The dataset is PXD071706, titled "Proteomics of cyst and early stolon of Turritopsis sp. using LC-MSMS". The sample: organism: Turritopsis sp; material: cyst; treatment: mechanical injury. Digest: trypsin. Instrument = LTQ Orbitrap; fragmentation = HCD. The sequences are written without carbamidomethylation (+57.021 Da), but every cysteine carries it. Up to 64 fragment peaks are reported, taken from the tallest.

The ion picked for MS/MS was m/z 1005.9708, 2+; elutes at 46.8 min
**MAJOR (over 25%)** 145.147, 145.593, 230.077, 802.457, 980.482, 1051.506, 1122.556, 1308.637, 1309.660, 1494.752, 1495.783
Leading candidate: NDADTWSVAASYQINEAR, 0.90
Chemical formula: C85H127N25O32 | Matched intensity: 67% | Cleavages seen: 6 of 17 | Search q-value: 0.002 | Neutral mass: 2009.927 Da | Residues the ladder does not order: N1-D2, A3-T5, S7-V8, S11-R18
Ions assigned: y8 = 980.482, y9 = 1051.506, y10 = 1122.556, y12 = 1308.637, y13 = 1494.752, b2 = 230.077